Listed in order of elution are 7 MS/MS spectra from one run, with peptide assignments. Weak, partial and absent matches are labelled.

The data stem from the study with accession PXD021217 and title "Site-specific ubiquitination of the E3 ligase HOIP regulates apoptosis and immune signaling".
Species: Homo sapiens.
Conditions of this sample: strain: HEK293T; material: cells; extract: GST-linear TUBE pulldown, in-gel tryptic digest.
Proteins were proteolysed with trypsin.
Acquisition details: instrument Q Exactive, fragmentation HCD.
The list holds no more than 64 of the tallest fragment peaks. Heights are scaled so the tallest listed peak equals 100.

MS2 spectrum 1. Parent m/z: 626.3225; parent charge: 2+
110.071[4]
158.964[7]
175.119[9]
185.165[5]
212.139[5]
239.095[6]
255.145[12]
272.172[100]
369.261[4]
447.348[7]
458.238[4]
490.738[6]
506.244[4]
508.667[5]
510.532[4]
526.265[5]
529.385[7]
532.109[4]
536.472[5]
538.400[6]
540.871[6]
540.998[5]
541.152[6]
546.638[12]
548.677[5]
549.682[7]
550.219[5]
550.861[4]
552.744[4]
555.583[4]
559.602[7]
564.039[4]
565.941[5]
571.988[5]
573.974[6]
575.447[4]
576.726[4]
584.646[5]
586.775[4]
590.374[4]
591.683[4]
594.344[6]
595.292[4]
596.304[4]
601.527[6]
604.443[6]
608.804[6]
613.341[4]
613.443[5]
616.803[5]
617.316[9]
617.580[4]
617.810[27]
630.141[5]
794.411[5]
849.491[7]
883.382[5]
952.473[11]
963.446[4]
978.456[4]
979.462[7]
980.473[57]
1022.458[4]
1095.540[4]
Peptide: LVRCNAHGEPR
Probability correct: 0.65
Fragment ions:
110.071: imm H
175.119: y1
185.165: a2
255.145: y2-NH3
272.172: y2
369.261: b3
458.238: y4
490.738: b9²⁺
595.292: y5
617.316: precursor-H2O²⁺
617.810: precursor-NH3²⁺
794.411: b7
883.382: y8
952.473: a9
963.446: b9-NH3
980.473: b9
1022.458: y9-NH3

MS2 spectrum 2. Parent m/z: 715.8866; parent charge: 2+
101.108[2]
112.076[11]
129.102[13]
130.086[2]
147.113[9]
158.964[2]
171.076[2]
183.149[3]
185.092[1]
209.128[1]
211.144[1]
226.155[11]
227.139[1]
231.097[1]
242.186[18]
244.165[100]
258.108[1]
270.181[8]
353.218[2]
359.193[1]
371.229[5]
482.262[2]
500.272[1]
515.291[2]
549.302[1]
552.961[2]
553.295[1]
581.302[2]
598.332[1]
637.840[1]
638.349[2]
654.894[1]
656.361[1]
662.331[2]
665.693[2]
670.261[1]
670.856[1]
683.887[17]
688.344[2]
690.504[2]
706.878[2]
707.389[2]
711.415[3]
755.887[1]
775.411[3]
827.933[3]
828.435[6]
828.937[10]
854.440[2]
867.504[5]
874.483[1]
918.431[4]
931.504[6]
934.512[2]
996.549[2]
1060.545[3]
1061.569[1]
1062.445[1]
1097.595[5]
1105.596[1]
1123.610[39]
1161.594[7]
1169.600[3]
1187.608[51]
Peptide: K[Formyl]LTEGVLM[Oxidation]RDPK
Probability correct: 0.75
Next best: [Formyl]-KLTEGVLM[Oxidation]RDPK (confidence 0.10)
The doubt is over which residue is modified.
Fragment ions, assuming the first:
101.108: imm K
129.102: a1
130.086: y1-NH3
147.113: y1
226.155: y2-H2O
227.139: y2-NH3
231.097: int TE
242.186: a2
244.165: y2
270.181: b2
353.218: b3-H2O
359.193: y3
371.229: b3
482.262: b4-H2O
500.272: b4
515.291: y4
549.302: y10-CH4SO²⁺
581.302: y10²⁺
598.332: y5-CH4SO
637.840: y11²⁺
638.349: b6-H2O
656.361: b6
662.331: y5
683.887: precursor-CH4SO²⁺
706.878: precursor-H2O²⁺
711.415: y6-CH4SO
775.411: y6
867.504: y8-CH4SO
874.483: y7
931.504: y8
996.549: y9-CH4SO
1060.545: y9
1097.595: y10-CH4SO
1123.610: b10-CH4SO
1161.594: y10
1169.600: b10-H2O
1187.608: b10

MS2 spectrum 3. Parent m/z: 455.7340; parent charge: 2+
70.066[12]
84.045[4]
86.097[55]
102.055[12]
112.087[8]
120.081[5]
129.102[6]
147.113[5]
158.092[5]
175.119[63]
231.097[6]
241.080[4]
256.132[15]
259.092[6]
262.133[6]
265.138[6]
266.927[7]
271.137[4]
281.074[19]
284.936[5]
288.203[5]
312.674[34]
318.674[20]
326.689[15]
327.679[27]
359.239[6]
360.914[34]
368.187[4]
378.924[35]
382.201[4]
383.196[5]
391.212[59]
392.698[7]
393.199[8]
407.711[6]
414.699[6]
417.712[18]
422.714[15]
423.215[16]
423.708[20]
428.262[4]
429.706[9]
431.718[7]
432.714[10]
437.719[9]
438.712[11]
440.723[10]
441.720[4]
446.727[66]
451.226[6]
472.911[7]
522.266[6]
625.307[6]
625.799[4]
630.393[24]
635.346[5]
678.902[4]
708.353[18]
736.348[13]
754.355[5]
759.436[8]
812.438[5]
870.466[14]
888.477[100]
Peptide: EELASALR with a sodium ion in place of a proton (+21.982 Da) (unlocalised)
Probability correct: 0.90
Fragment ions:
84.045: imm E-H2O
86.097: imm L/I
102.055: imm E
112.087: imm R-NH3
158.092: y1-NH3
175.119: y1
281.074: b2
288.203: y2
359.239: y3
428.262: y4-H2O
446.727: precursor-H2O²⁺
630.393: y6
708.353: a7
736.348: b7
759.436: y7

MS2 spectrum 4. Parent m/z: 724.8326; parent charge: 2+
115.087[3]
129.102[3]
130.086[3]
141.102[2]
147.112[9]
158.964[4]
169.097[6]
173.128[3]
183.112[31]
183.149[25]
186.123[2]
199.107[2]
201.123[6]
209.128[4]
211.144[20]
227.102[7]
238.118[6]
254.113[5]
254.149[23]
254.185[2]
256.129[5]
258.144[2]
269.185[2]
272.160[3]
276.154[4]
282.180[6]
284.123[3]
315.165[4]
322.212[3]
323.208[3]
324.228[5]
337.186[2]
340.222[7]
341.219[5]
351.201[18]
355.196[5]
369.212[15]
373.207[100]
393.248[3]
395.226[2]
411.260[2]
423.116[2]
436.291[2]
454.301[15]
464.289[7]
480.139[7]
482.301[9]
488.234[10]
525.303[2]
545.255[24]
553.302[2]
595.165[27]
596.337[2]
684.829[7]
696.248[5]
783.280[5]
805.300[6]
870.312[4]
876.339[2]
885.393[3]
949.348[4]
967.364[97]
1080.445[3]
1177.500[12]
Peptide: LSAPLPSSC[+47.9847]GDPEK
Probability correct: 0.40
Fragment ions:
129.102: y1-H2O
130.086: y1-NH3
141.102: int AP-CO
147.112: y1
169.097: int AP
173.128: a2
183.112: b2-H2O
183.149: int PL-CO
199.107: int PE-CO
201.123: b2
211.144: int PL
227.102: int PE
238.118: int SAP-H2O
254.149: b3-H2O
256.129: int SAP
258.144: y2-H2O
272.160: b3
276.154: y2
282.180: int APL
341.219: a4
351.201: b4-H2O
355.196: y3-H2O
369.212: b4
373.207: y3
395.226: int PLPS
423.116: int PSSC[+47.9847]
464.289: b5-H2O
480.139: int PSSC[+47.9847]G
488.234: y4
545.255: y5
595.165: int PSSC[+47.9847]GD
696.248: y6
783.280: y7
870.312: y8
949.348: y9-H2O
967.364: y9
1080.445: y10
1177.500: y11

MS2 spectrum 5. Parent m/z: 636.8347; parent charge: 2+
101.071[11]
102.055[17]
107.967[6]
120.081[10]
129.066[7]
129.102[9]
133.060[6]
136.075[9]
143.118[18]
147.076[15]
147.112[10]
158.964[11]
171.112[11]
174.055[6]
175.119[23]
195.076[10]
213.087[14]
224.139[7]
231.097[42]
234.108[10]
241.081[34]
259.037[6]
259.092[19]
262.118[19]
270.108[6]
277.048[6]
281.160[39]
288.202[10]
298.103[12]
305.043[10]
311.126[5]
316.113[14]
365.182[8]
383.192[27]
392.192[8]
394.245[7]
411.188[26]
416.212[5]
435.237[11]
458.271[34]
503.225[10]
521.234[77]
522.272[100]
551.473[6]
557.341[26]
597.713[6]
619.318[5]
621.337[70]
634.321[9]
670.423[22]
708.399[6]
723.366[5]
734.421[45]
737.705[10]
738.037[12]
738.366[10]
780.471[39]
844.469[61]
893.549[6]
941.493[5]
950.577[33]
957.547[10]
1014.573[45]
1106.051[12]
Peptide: unknown

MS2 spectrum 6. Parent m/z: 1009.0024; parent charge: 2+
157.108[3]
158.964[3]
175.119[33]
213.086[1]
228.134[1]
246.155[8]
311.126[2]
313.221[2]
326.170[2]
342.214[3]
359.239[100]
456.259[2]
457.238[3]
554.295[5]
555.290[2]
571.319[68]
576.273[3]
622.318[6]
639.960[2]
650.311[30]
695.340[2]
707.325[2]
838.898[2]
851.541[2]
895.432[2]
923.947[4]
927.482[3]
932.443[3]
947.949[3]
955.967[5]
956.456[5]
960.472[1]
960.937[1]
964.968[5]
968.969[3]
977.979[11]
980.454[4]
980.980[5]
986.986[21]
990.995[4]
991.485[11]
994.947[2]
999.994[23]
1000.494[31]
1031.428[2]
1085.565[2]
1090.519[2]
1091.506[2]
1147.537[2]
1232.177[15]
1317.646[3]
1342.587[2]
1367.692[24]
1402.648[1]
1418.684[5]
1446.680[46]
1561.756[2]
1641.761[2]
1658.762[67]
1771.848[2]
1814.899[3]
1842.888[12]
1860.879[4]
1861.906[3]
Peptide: GLGLGTEGPQGTGGLEPDLAR with a sodium ion in place of a proton (+21.982 Da) (unlocalised)
Probability correct: 0.90
Fragment ions:
157.108: y1-H2O
175.119: y1
213.086: int PD
228.134: b3
246.155: y2
326.170: int PDL
342.214: y3-NH3
359.239: y3
456.259: y4-H2O
457.238: y4-NH3
554.295: y5-NH3
571.319: y5
622.318: a7
650.311: b7
707.325: b8
838.898: y17²⁺
895.432: y18²⁺
923.947: y19²⁺
927.482: y9
932.443: b10
999.994: precursor-H2O²⁺
1000.494: precursor-NH3²⁺
1085.565: y11
1090.519: b12
1147.537: b13
1317.646: b15
1367.692: y14
1418.684: a16
1446.680: b16
1658.762: b18
1771.848: b19
1842.888: b20

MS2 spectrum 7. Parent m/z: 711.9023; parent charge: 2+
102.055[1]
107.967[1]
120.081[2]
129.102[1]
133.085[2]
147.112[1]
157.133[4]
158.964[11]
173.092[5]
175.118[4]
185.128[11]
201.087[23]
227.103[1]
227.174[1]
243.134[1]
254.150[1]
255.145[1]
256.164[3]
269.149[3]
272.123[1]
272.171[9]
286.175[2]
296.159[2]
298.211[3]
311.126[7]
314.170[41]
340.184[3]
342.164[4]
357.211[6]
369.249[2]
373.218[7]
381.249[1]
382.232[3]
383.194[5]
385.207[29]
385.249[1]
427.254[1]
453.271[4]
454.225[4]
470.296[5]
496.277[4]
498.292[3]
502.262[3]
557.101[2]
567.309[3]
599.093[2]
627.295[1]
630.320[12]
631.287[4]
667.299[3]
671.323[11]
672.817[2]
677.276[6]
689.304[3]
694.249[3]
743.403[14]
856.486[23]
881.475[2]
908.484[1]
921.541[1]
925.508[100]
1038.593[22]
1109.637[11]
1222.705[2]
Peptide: AELALS[Dehydrated]LLQETPR
Probability correct: 0.90
Error: +1.6 ppm
Backbone bonds with an ion: 11 of 12
Fragment ions:
102.055: imm E
157.133: int LA-CO
173.092: a2
175.118: y1
185.128: int LA
201.087: b2
227.174: int LL
243.134: int EL
254.150: int ALS[Dehydrated]
255.145: y2-NH3
272.171: y2
286.175: a3
296.159: b3-H2O
298.211: int LAL
314.170: b3
357.211: a4
373.218: y3
385.207: b4
427.254: int ELAL
470.296: a5
498.292: b5
502.262: y4
567.309: b6
630.320: y5
743.403: y6
856.486: y7
908.484: y8-NH3
921.541: b9
925.508: y8
1038.593: y9
1109.637: y10
1222.705: y11